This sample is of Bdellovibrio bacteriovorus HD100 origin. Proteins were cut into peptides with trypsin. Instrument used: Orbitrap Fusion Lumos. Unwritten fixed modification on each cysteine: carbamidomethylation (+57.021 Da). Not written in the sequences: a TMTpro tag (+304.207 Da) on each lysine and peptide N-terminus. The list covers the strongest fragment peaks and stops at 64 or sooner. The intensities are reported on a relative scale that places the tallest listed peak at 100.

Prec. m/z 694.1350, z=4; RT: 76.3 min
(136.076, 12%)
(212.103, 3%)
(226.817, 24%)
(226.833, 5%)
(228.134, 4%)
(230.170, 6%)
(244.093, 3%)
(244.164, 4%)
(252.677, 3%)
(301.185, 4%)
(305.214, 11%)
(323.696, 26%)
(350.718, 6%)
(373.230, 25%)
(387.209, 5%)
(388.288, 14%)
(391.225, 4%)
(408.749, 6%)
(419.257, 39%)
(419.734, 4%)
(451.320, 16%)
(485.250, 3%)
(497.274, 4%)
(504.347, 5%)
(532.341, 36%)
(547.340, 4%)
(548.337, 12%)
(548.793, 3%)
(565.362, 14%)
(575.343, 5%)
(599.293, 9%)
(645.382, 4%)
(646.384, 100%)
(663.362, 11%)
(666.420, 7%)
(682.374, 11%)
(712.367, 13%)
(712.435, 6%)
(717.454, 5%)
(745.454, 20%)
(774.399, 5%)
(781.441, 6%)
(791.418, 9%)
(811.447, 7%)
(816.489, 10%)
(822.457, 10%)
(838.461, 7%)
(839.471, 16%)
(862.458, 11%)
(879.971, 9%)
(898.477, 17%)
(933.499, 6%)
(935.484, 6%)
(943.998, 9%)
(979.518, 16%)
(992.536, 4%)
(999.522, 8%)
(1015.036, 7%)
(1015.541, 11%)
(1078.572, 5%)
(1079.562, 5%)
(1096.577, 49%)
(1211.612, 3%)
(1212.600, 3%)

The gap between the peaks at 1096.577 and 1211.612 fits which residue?
Delta = 115.035; match: aspartate (D) (residue mass 115.027).

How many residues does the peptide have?
It has 19 residues.

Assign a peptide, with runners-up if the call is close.
NINVAAQDKDPTSVLNFYR
P(correct): 0.99
Alternative assignments: none found

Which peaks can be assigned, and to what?
y3+ (485.250), y4+ (599.293), y6+ (811.447), y7+ (898.477), y8+ (999.522), y9+ (1096.577), y9++ (548.793), y10+ (1211.612), y11++ (822.457), y12++ (879.971), y13++ (943.998), y14++ (979.518), y15++ (1015.036), b1+ (419.257), b2+ (532.341), b3+ (646.384), b4+ (745.454), b5+ (816.489), b10++ (839.471), y9-H2O+ (1078.572), y13-NH3++ (935.484), a2+ (504.347), a4+ (717.454), int IN (228.134), int QD (244.093), int DK (548.337), int DKD (663.362), int QDKD (791.418), immonium Y (136.076), tag ion (305.214), y15++ isotope (1015.541)

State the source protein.
Alpha-amylase (malA, Q6MKU9), residues 446 to 464.

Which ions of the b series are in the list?
b1, b2, b3, b4, b5 and b10.

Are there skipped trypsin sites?
1 (after K9).

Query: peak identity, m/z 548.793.
That peak, m/z 548.793, is y9++: the last 9 residues (PTSVLNFYR), charge 2+.